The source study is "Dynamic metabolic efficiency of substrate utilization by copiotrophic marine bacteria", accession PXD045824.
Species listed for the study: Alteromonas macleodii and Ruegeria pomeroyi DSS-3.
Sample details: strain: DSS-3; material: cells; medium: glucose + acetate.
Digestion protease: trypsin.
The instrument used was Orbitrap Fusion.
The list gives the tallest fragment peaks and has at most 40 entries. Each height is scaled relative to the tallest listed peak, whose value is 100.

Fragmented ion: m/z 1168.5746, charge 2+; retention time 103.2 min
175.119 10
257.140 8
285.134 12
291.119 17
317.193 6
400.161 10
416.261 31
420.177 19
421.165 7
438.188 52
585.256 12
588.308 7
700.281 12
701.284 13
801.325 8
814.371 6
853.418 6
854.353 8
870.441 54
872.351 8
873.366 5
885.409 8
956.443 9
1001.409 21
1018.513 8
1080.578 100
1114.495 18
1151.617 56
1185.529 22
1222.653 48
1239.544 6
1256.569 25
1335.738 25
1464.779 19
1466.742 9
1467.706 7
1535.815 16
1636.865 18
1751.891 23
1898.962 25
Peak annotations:
  175.119 y1
  317.193 y3
  416.261 y4
  588.308 y6
  870.441 y9
  1080.578 y11
  1151.617 y12
  1222.653 y13
  1335.738 y14
  1464.779 y15
  1535.815 y16
  1636.865 y17
  1751.891 y18
  1898.962 y19
  1018.513 y20(2+)
  438.188 b3
  585.256 b4
  700.281 b5
  801.325 b6
  1001.409 b8
  1114.495 b9
  1185.529 b10
  1256.569 b11
  853.418 y9-NH3
  420.177 b3-H2O
  421.165 b3-NH3
  854.353 b7-H2O
  1239.544 b11-NH3
  257.140 internal-HF-CO
  285.134 internal-HF
  400.161 internal-HFD
Possible sequences:
* NWHFDTAELAAPLPGQGDVAAR 99%
Elemental formula: C104H154N30O32
Mass error: +0.0 ppm
Intensity explained: 89%
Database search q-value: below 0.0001
Protein: Glucokinase, putative (SPO0864, Q5LV38)
Location: 75-96
Protein's organism: Ruegeria pomeroyi